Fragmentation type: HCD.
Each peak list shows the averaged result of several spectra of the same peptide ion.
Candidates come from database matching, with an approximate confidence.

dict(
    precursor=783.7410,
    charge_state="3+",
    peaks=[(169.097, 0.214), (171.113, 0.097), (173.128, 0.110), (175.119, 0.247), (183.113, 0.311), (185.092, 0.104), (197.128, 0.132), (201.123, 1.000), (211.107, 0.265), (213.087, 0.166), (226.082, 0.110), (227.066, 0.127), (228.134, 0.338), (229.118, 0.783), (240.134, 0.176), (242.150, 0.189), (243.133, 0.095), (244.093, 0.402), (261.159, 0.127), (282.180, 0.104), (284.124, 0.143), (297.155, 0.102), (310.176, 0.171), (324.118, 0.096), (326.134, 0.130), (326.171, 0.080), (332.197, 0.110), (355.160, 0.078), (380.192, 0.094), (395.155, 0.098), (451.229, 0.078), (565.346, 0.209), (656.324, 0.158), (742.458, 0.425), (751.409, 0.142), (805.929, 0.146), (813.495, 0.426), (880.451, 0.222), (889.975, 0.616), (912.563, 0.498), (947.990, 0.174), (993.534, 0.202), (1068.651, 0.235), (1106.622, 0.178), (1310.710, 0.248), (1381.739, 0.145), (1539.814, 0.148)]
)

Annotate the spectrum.
565.35 -> y4; 751.41 -> y6; 880.45 -> y7; 993.53 -> y8; 1106.62 -> y9; 1310.71 -> y11; 1381.74 -> y12; 1539.81 -> y14; 805.93 -> y15²⁺; 889.98 -> y17²⁺; 229.12 -> b2; 211.11 -> b2-H2O; 310.18 -> b3-H2O; 201.12 -> a2; 169.10 -> internal PA; 185.09 -> internal DP-CO; 213.09 -> internal DP; 228.13 -> internal VQ; 240.13 -> internal PAA; 243.13 -> internal IE; 244.09 -> internal QD; 261.16 -> internal FL; 284.12 -> internal DPA; 297.16 -> internal PAAG; 355.16 -> internal DPAA

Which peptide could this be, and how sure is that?
EVVQDPAAGTAGFLIEADRYVK [secure, 99%]

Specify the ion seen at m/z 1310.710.
The ion observed at m/z 1310.710 is y11. It represents the last 11 residues (GFLIEADRYVK), charge 1+.

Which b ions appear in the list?
b2.

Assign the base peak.
m/z 201.123 is assigned as a2, that is, the first 2 residues (EV), charge 1+, minus CO.